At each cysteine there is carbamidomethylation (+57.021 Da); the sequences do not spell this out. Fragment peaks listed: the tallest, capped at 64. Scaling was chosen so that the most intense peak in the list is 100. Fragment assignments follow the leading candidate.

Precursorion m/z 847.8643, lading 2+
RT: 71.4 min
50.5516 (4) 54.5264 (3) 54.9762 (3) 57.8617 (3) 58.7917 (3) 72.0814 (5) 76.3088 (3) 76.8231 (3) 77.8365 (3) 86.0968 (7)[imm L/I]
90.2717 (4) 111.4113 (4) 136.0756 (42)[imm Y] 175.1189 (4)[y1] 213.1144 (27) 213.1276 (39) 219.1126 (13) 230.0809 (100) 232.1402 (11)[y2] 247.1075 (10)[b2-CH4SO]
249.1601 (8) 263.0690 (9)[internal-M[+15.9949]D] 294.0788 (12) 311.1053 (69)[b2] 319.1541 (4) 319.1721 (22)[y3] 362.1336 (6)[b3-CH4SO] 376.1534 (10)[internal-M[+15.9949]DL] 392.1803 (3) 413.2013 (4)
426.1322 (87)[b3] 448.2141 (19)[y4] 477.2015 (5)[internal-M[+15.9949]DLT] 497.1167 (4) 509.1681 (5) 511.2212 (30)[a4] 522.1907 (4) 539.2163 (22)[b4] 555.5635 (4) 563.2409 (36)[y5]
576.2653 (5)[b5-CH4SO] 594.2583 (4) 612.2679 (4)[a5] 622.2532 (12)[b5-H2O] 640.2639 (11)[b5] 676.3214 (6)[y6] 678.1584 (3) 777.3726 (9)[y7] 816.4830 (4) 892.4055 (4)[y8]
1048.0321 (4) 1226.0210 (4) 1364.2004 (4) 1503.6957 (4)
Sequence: YM[+15.9949]DLTYDTIDESGR
Reliability: 0.99
PTMs: oxidation on M2
Molecular formula: C71H107N17O29S
Intensity explained: 60%
Backbone bonds with an ion: 12 of 13
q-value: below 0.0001
From protein: Fatty acid synthase subunit beta, fungi type (CNAG_02099, J9VVH4)
Stretches of unproven order: Y1-M2

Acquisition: The material is from Cryptococcus neoformans VNI. Experimental condition: strain: clinical isolate 2807 (VNI); material: cytoplasmic protein extract of yeast cells; medium: minimal medium. Enzymatic digestion was performed using trypsin. Instrument: Q Exactive HF.